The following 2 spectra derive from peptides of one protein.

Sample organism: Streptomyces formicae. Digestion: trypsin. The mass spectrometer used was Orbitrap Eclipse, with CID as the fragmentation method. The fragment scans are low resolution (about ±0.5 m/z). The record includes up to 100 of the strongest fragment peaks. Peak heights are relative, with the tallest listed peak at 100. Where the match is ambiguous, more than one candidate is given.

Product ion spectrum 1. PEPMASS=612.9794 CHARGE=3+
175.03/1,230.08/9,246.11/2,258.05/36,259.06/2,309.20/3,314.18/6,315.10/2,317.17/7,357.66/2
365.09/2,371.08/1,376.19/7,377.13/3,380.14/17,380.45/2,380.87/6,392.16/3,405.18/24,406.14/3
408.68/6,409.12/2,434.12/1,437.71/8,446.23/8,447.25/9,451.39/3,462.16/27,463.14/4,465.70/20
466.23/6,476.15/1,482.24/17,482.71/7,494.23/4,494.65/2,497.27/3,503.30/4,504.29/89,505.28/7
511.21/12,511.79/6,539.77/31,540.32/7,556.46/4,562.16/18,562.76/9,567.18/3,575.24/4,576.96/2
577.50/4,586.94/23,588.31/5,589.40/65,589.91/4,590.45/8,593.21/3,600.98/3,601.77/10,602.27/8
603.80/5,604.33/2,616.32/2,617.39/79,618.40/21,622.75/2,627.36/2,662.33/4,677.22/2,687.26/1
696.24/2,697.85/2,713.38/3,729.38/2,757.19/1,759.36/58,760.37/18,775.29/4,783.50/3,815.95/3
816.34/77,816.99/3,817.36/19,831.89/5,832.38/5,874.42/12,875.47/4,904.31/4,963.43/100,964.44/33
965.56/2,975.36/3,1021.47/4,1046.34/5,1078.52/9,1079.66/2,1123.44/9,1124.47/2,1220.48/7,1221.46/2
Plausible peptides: {"(tmtpro)-AAGIPC(cam)FGPSEEAAR": "99%"}
Annotated peaks: 246.11 = y2 | 317.17 = y3 | 376.19 = b1 | 380.14 = y7++ | 408.68 = y8++ | 446.23 = y4 | 447.25 = b2 | 482.24 = y9++ | 504.29 = b3 | 505.28 = b3 isotope | 511.21 = b7++ | 539.77 = b8++ | 562.16 = y10++ | 575.24 = y5 | 588.31 = b9++ | 589.40 = a4 | 601.77 = y11-H2O++ | 617.39 = b4 | 618.40 = b4 isotope | 662.33 = y6 | 759.36 = y7 | 760.37 = y7 isotope | 816.34 = y8 | 831.89 = b14++ | 874.42 = b6 | 875.47 = b6 isotope | 963.43 = y9 | 964.44 = y9 isotope | 1021.47 = b7 | 1078.52 = b8 | 1079.66 = b8 isotope | 1123.44 = y10 | 1124.47 = y10 isotope | 1220.48 = y11 | 1221.46 = y11 isotope

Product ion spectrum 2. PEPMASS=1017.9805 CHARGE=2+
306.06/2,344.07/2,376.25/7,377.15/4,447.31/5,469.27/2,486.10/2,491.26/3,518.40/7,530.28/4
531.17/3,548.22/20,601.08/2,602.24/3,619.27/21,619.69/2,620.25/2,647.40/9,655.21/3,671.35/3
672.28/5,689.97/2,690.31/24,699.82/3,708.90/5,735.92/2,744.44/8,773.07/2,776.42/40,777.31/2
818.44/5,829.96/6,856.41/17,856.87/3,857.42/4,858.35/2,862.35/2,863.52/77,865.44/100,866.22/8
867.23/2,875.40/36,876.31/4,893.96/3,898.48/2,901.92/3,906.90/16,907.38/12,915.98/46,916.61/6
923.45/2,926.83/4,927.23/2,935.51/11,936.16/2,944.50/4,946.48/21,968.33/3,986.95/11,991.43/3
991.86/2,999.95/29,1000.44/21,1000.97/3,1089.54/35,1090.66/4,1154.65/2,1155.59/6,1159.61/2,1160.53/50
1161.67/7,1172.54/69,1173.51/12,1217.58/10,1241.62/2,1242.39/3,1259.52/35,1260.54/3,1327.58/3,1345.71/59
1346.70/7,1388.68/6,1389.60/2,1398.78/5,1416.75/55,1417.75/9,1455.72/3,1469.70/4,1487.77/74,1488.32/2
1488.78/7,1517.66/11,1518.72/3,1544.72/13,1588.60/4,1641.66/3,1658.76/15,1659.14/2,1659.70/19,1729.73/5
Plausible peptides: {"(tmtpro)-AAAEESPEAGQAAGNATGE": "99%"}
Annotated peaks: 306.06 = y3 | 376.25 = b1 | 377.15 = y4 | 447.31 = b2 | 491.26 = y5 | 518.40 = b3 | 530.28 = y6-H2O | 548.22 = y6 | 602.24 = y7-NH3 | 619.27 = y7 | 647.40 = b4 | 672.28 = y8-H2O | 690.31 = y8 | 776.42 = b5 | 777.31 = b5 isotope | 818.44 = y9 | 863.52 = b6 | 875.40 = y10 | 876.31 = y10 isotope | 946.48 = y11 | 1089.54 = b8 | 1090.66 = b8 isotope | 1155.59 = y13-NH3 | 1160.53 = b9 | 1161.67 = b9 isotope | 1172.54 = y13 | 1173.51 = y13 isotope | 1217.58 = b10 | 1241.62 = y14-H2O | 1259.52 = y14 | 1260.54 = y14 isotope | 1327.58 = b11-H2O | 1345.71 = b11 | 1346.70 = b11 isotope | 1398.78 = b12-H2O | 1416.75 = b12 | 1417.75 = b12 isotope | 1469.70 = b13-H2O | 1487.77 = b13 | 1517.66 = y16 | 1518.72 = y16 isotope | 1544.72 = b14 | 1588.60 = y17 | 1641.66 = y18-H2O | 1658.76 = b15 | 1659.70 = y18 | 1729.73 = b16

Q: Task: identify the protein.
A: Phosphoribosylamine--glycine ligase (purD, A0A291QBS9).

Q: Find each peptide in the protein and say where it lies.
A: AAGIPCFGPSEEAAR (133-147), AAAEESPEAGQAAGNATGE (462-480).

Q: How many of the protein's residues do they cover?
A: 34 of 480 residues, which is 7%.